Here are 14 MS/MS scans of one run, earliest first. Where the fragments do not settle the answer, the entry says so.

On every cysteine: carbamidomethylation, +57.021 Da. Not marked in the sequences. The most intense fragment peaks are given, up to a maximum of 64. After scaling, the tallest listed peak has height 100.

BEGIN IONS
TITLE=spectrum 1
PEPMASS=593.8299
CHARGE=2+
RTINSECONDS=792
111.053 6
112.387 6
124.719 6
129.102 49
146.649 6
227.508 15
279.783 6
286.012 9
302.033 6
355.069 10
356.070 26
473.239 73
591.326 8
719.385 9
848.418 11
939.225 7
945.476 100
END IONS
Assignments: 473.239 = y8++, 591.326 = y5, 719.385 = y6, 848.418 = y7, 945.476 = y8
Hits: {"KIPEQNSSKR": "very likely, 90%"}
Protein match: Rotenone-insensitive NADH-ubiquinone oxidoreductase, mitochondrial (NDI1, P32340)

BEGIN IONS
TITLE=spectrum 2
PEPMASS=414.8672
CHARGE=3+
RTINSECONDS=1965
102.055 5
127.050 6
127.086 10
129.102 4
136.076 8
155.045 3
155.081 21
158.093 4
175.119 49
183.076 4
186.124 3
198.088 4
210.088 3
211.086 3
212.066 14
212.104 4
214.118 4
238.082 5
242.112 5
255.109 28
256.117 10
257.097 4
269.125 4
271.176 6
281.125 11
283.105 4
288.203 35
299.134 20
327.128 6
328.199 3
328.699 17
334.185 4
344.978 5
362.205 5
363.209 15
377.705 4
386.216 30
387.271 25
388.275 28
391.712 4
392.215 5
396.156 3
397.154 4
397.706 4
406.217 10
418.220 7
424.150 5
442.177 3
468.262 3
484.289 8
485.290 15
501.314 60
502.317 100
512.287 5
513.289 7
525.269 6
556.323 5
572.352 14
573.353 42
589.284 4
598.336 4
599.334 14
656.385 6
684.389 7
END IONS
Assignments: none
Hits: no confident match

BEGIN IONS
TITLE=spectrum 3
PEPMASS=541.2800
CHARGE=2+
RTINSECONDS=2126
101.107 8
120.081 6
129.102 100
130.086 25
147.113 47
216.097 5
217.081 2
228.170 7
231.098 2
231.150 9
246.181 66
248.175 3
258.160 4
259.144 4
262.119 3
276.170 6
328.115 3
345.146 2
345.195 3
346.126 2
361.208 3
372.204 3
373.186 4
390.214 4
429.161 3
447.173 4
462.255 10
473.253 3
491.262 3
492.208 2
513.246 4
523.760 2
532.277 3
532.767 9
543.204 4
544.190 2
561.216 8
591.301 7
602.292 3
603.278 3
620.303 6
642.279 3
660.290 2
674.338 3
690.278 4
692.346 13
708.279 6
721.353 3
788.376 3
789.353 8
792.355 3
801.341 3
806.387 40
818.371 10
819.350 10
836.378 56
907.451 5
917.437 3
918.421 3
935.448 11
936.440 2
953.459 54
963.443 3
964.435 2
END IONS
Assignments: 101.107 = a1, 120.081 = Imm-F, 129.102 = y1-H2O, 130.086 = y1-NH3, 147.113 = y1, 216.097 = int(NT), 217.081 = int(TD), 228.170 = y2-H2O, 231.098 = int(TE), 246.181 = y2, 248.175 = a2, 258.160 = b2-H2O, 259.144 = b2-NH3, 262.119 = int(FN), 276.170 = b2, 328.115 = int(ETD-H2O), 346.126 = int(ETD), 361.208 = y3, 372.204 = b3-H2O, 373.186 = b3-NH3, 390.214 = b3, 447.173 = int(TETD), 462.255 = y4, 473.253 = b4-H2O, 491.262 = b4, 492.208 = int(FNTE), 532.277 = p-H2O++, 532.767 = p-NH3++, 591.301 = y5, 602.292 = b5-H2O, 603.278 = b5-NH3, 620.303 = b5, 674.338 = y6-H2O, 692.346 = y6, 721.353 = b6, 788.376 = y7-H2O, 806.387 = y7, 818.371 = b7-H2O, 819.350 = b7-NH3, 836.378 = b7, 907.451 = a8, 917.437 = b8-H2O, 918.421 = b8-NH3, 935.448 = b8, 936.440 = y8-NH3, 953.459 = y8
Hits: {"KFNTETDVK": "near certain, 99%"}
Protein match: Mitochondrial inner membrane m-AAA protease component YTA12 (YTA12, P40341)

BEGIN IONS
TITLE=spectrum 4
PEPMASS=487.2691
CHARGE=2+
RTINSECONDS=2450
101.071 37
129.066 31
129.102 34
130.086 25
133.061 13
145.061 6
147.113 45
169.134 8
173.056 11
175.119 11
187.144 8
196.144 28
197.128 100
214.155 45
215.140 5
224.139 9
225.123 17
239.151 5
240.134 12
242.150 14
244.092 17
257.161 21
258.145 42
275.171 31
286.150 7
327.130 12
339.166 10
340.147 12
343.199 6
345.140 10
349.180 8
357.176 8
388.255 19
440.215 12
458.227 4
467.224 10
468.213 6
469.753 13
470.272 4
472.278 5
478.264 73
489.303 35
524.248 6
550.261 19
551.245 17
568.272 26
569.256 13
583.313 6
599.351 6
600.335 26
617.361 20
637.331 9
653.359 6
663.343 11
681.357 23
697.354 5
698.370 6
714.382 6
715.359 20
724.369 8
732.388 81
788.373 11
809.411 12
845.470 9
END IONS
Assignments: 101.071 = a1, 129.102 = y1-H2O, 130.086 = y1-NH3, 147.113 = y1, 187.144 = int(TL-CO), 197.128 = int(TL-H2O), 214.155 = a2, 215.140 = int(TL), 224.139 = b2-H2O, 225.123 = b2-NH3, 242.150 = b2, 244.092 = int(DQ), 257.161 = y2-H2O, 258.145 = y2-NH3, 275.171 = y2, 327.130 = int(DQT-H2O), 339.166 = b3-H2O, 340.147 = b3-NH3, 343.199 = int(QTL), 345.140 = int(DQT), 357.176 = b3, 388.255 = y3, 458.227 = int(IDQT), 467.224 = b4-H2O, 468.213 = b4-NH3, 472.278 = y4-NH3, 478.264 = p-H2O++, 489.303 = y4, 568.272 = b5-H2O, 569.256 = b5-NH3, 599.351 = y5-H2O, 600.335 = y5-NH3, 617.361 = y5, 681.357 = b6-H2O, 714.382 = y6-H2O, 715.359 = y6-NH3, 732.388 = y6, 809.411 = b7-H2O, 845.470 = y7
Hits: {"QIDQTLQK": "near certain, 99%"}
Protein match: MICOS complex subunit MIC27 (MIC27, P50945)

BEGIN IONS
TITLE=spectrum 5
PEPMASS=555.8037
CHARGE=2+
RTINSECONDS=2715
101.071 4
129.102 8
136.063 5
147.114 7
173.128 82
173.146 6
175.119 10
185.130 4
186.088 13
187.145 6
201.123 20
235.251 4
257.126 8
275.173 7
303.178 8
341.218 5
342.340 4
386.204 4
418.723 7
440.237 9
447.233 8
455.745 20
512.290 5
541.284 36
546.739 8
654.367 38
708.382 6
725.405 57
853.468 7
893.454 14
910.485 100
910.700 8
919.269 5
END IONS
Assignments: 101.071 = Imm-Q, 173.128 = a2, 175.119 = y1, 185.130 = int(AI), 186.088 = int(GQ), 201.123 = b2, 257.126 = int(GQA), 303.178 = y2, 386.204 = b4, 418.723 = y7-NH3++, 440.237 = y3, 447.233 = y8-NH3++, 455.745 = y8++, 512.290 = y9++, 541.284 = y4, 654.367 = y5, 708.382 = y6-NH3, 725.405 = y6, 853.468 = y7, 893.454 = y8-NH3, 910.485 = y8
Hits: {"SIGQAITHQR": "near certain, 99%"}
Protein match: Altered inheritance of mitochondria protein 39, mitochondrial (AIM39, Q08223)

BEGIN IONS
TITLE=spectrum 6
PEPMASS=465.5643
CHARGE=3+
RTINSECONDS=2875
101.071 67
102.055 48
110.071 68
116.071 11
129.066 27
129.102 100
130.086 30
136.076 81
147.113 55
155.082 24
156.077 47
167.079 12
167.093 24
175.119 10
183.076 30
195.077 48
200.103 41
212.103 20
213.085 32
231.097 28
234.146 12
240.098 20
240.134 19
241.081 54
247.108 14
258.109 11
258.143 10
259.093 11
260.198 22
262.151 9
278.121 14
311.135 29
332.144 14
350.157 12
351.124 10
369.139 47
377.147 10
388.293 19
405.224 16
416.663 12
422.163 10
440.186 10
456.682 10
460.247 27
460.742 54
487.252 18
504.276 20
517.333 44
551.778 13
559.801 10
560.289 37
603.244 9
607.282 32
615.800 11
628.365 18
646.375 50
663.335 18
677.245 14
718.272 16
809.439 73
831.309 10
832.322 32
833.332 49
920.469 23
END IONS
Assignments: 101.071 = Imm-Q, 102.055 = a1, 129.102 = y1-H2O, 130.086 = y1-NH3, 136.076 = Imm-Y, 147.113 = y1, 200.103 = int(QA), 231.097 = a2, 240.098 = int(EQ-H2O), 240.134 = int(EK-H2O), 241.081 = b2-H2O, 258.109 = int(EQ), 258.143 = int(EK), 259.093 = b2, 260.198 = y2, 369.139 = b3-H2O, 388.293 = y3, 405.224 = y6++, 460.247 = y7-H2O++, 460.742 = y7-NH3++, 517.333 = y4, 559.801 = y9-H2O++, 560.289 = y9-NH3++, 628.365 = y5-H2O, 646.375 = y5, 809.439 = y6, 920.469 = y7-NH3
Hits: {"EEQAQYEEKLK": "near certain, 99%"}
Protein match: ATP synthase subunit e, mitochondrial (TIM11, P81449)

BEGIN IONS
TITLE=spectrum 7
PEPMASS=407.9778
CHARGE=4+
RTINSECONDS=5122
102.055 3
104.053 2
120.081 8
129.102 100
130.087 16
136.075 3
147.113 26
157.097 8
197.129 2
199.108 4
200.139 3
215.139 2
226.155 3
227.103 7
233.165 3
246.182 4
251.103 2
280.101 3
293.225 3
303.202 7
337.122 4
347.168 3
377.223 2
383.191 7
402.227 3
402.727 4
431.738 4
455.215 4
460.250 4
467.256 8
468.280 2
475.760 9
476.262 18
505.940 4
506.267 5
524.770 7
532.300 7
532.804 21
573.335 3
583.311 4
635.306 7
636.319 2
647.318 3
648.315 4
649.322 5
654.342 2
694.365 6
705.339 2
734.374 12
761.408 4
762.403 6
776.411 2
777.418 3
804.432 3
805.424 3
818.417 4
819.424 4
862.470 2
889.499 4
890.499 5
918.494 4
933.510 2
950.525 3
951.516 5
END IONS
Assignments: 102.055 = Imm-E, 104.053 = Imm-M, 129.102 = y1-H2O, 130.087 = y1-NH3, 147.113 = y1, 246.182 = y2, 377.223 = y3, 431.738 = y7++, 455.215 = int(PEID), 467.256 = y8++, 468.280 = b4, 505.940 = y13+++, 506.267 = y4, 524.770 = y9++, 635.306 = y5, 654.342 = int(PEIDAK), 694.365 = y12++, 734.374 = y6, 862.470 = y7, 933.510 = y8
Hits: {"IKPEIDAKVEEMVK": "near certain, 99%"}
Protein match: ATP synthase subunit d, mitochondrial (ATP7, P30902)

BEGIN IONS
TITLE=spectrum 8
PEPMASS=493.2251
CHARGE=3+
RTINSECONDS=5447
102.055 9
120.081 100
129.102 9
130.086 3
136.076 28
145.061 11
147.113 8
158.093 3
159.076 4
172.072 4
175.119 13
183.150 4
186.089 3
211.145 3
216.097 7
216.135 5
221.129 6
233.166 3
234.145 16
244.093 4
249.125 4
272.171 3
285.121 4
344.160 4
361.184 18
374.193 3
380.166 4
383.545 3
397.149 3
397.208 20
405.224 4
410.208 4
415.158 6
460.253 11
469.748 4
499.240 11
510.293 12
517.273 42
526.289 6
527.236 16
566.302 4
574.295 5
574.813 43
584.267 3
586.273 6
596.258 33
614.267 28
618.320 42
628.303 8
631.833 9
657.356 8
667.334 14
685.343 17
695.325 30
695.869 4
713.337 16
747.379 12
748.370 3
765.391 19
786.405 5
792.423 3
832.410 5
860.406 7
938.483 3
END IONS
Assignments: 102.055 = Imm-E, 120.081 = Imm-F, 129.102 = y1-H2O, 130.086 = y1-NH3, 136.076 = Imm-Y, 147.113 = y1, 172.072 = b2, 216.135 = y2-H2O, 234.145 = y2, 397.149 = b4-H2O, 397.208 = y3, 415.158 = b4, 510.293 = y4, 657.356 = y5, 786.405 = y6
Hits: {"NGNEYNEFLYSK": "near certain, 99%"}
Protein match: Cytochrome b-c1 complex subunit 8, mitochondrial (QCR8, P08525)

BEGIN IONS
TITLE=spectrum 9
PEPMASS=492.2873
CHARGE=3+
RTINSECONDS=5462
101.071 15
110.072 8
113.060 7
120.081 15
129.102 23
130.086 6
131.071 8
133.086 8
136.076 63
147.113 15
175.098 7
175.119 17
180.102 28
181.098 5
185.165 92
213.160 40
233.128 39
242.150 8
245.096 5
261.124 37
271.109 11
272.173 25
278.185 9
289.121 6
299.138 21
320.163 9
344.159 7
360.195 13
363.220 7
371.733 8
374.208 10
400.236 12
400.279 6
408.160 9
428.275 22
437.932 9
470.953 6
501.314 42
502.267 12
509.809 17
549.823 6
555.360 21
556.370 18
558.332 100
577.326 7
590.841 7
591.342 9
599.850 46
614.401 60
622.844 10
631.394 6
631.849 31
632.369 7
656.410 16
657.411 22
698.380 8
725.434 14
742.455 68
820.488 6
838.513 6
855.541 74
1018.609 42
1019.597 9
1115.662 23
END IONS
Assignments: 101.071 = Imm-Q, 136.076 = Imm-Y, 175.119 = y1, 185.165 = a2, 213.160 = b2, 233.128 = int(PY-CO), 242.150 = int(LQ), 245.096 = int(M(+15.99)P), 261.124 = int(PY), 272.173 = y2, 360.195 = b3, 363.220 = y6-NH3++, 371.733 = y6++, 374.208 = int(PYL), 408.160 = int(M(+15.99)PY), 428.275 = y7++, 470.953 = p-CH4SO+++, 501.314 = y4, 502.267 = int(PYLQ), 509.809 = y8++, 549.823 = y9-NH3++, 558.332 = y9++, 599.850 = y10-CH4SO++, 614.401 = y5, 622.844 = y10-H2O++, 631.849 = y10++, 725.434 = y6-NH3, 742.455 = y6, 838.513 = y7-NH3, 855.541 = y7, 1018.609 = y8, 1115.662 = y9
Hits: {"VIM(+15.99)PYLQLTKPR": "near certain, 99%"}
Protein match: Protoheme IX farnesyltransferase, mitochondrial (COX10, P21592)

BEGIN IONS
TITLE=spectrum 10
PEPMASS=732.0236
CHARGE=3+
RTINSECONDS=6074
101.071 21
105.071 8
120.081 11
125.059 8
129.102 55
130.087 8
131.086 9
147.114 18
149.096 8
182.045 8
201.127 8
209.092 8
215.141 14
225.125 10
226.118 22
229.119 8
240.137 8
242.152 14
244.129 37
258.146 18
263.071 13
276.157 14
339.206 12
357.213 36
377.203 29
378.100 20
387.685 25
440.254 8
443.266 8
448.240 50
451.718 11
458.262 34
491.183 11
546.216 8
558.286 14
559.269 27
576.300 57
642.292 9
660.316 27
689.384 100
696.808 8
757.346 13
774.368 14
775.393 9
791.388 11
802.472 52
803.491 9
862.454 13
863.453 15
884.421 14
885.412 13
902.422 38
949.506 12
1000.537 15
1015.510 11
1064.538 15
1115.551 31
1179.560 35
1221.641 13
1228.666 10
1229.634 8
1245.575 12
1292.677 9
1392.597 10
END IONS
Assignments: 101.071 = Imm-Q, 129.102 = y1-H2O, 130.087 = y1-NH3, 147.114 = y1, 215.141 = int(IT), 226.118 = b2-H2O, 229.119 = int(LD), 242.152 = int(QL), 244.129 = b2, 258.146 = y2-H2O, 263.071 = int(DM(+15.99)), 276.157 = y2, 339.206 = b3-H2O, 357.213 = b3, 377.203 = y3, 378.100 = int(DDM(+15.99)), 387.685 = b7++, 440.254 = b4-H2O, 448.240 = y4, 451.718 = b8++, 458.262 = b4, 491.183 = int(LDDM(+15.99)), 558.286 = y5-H2O, 559.269 = y5-NH3, 576.300 = y5, 660.316 = b6, 689.384 = y6, 696.808 = b12++, 757.346 = b7-NH3, 774.368 = b7, 802.472 = y7, 884.421 = b8-H2O, 885.412 = b8-NH3, 902.422 = b8, 949.506 = y8, 1000.537 = y9-CH4SO, 1015.510 = b9, 1064.538 = y9, 1179.560 = y10, 1245.575 = b11, 1392.597 = b12
Hits: {"DKITSDNQLDDM(+15.99)ILQATEK": "near certain, 99%"}
Protein match: Large ribosomal subunit protein mL50 (MRPL13, Q02204)

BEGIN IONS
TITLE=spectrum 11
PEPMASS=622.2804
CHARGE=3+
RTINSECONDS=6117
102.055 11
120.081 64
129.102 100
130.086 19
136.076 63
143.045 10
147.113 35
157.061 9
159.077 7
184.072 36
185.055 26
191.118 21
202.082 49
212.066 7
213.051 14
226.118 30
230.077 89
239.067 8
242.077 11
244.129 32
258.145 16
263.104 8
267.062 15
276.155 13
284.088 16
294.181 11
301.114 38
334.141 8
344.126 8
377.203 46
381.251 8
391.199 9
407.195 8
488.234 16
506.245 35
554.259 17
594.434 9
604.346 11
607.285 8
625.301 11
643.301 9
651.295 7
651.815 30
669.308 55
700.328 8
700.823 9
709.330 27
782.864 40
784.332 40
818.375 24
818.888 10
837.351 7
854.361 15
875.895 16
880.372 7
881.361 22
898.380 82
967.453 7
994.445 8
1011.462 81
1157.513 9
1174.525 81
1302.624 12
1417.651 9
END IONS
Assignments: 102.055 = Imm-E, 120.081 = Imm-F, 129.102 = y1-H2O, 130.086 = y1-NH3, 136.076 = Imm-Y, 147.113 = y1, 202.082 = a2, 212.066 = b2-H2O, 213.051 = b2-NH3, 230.077 = b2, 244.129 = int(DK), 258.145 = y2-H2O, 263.104 = int(FD), 276.155 = y2, 284.088 = b3-NH3, 301.114 = b3, 334.141 = int(DAF), 377.203 = y3, 391.199 = int(FDK), 407.195 = int(DKY), 488.234 = y4-H2O, 506.245 = y4, 554.259 = int(FDKY), 643.301 = y10-NH3++, 651.295 = y5-H2O, 651.815 = y10++, 669.308 = y5, 700.328 = y11-H2O++, 709.330 = y11++, 782.864 = y12++, 784.332 = y6, 818.375 = y13++, 854.361 = b7, 875.895 = y14++, 880.372 = y7-H2O, 881.361 = y7-NH3, 898.380 = y7, 967.453 = b8, 994.445 = y8-NH3, 1011.462 = y8, 1174.525 = y9, 1302.624 = y10, 1417.651 = y11
Hits: {"NDAFDKYLNDYETEK": "near certain, 99%"}
Protein match: Mitochondrial inner membrane m-AAA protease component YTA12 (YTA12, P40341)

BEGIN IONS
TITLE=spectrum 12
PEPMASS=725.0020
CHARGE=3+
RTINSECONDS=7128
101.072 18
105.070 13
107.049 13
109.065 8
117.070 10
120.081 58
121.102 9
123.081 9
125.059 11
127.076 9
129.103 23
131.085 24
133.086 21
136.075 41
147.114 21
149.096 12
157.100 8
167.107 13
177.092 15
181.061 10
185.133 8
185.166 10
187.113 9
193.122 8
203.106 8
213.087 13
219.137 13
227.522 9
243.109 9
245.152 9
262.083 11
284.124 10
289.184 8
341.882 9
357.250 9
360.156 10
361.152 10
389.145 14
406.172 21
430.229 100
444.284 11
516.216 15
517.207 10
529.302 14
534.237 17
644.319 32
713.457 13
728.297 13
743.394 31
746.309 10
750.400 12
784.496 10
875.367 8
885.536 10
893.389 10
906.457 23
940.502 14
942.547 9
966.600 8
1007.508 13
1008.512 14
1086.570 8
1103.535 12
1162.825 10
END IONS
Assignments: 101.072 = a1, 120.081 = Imm-F, 129.103 = y1-H2O, 136.075 = Imm-Y, 147.114 = y1, 213.087 = int(PD), 243.109 = b2, 262.083 = int(NM(+15.99)), 284.124 = int(PGE), 360.156 = int(PDF), 389.145 = b3-NH3, 406.172 = b3, 430.229 = y4, 516.216 = b4-H2O, 517.207 = b4-NH3, 529.302 = y5, 534.237 = b4, 644.319 = y6, 728.297 = b6-H2O, 743.394 = y7, 746.309 = b6, 875.367 = b7-H2O, 893.389 = b7, 906.457 = y8, 1103.535 = y10-CH4SO
Hits: {"QNYQPDFINM(+15.99)YVDVPGEK": "near certain, 99%"}
Protein match: Mitochondrial import inner membrane translocase subunit TIM21 (TIM21, P53220)

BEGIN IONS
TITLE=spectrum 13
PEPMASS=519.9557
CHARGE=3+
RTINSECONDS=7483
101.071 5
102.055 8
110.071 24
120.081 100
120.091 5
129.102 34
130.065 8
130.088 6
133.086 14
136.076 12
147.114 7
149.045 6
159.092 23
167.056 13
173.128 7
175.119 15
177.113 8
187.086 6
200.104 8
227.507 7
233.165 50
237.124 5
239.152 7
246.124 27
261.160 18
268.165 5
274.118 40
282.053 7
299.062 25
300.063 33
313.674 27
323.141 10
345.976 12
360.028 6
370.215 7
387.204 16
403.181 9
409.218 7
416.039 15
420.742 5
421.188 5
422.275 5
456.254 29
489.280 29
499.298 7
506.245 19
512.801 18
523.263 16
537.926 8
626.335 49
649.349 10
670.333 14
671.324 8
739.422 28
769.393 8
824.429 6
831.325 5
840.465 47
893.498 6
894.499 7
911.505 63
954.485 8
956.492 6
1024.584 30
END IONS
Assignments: 110.071 = Imm-H, 120.081 = Imm-F, 159.092 = Imm-W, 175.119 = y1, 233.165 = a2, 246.124 = int(SW-CO), 261.160 = b2, 274.118 = int(SW), 313.674 = y6++, 370.215 = y7++, 387.204 = int(SWL), 409.218 = int(TIHG), 420.742 = y8++, 421.188 = int(FSW), 456.254 = y9++, 489.280 = y5, 512.801 = y10++, 626.335 = y6, 649.349 = y12++, 739.422 = y7, 840.465 = y8, 893.498 = y9-H2O, 894.499 = y9-H2O isotope, 911.505 = y9, 1024.584 = y10
Hits: {"IFSWLATIHGGSIR": "near certain, 99%"}
Protein match: Cytochrome c oxidase subunit 1 (COX1, P00401)

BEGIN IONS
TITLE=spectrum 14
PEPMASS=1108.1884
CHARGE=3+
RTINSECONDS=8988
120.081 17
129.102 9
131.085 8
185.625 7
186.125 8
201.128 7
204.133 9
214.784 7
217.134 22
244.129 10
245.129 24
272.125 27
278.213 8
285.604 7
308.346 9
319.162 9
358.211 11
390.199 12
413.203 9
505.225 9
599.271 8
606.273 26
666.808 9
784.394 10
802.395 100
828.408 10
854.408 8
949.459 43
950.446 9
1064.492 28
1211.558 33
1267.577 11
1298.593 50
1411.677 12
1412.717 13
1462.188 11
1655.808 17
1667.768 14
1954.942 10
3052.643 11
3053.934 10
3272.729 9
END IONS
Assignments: 120.081 = Imm-F, 129.102 = y1-H2O, 186.125 = y2-H2O, 204.133 = y2, 217.134 = int(PF-CO), 244.129 = a3, 245.129 = int(PF), 272.125 = b3, 319.162 = y3, 358.211 = int(PFL), 390.199 = y4, 413.203 = int(PVTD), 505.225 = y5, 599.271 = int(PVTDAD), 606.273 = y6, 802.395 = y8, 828.408 = y15++, 949.459 = y9, 1064.492 = y10, 1211.558 = y11, 1298.593 = y12, 1411.677 = y13, 1655.808 = y15, 1667.768 = b16, 1954.942 = y18
Hits: {"DGVEGSTFDQFGKIDAPFLSFDFPVTDADGK": "very likely, 90%"}
Protein match: Altered inheritance rate of mitochondria protein 25 (AIM25, P47140)

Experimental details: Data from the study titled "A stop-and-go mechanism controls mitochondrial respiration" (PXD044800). The material is from Saccharomyces cerevisiae. Experimental condition: material: mitochondria. Digestion: trypsin. Source instrument: Orbitrap Exploris 480.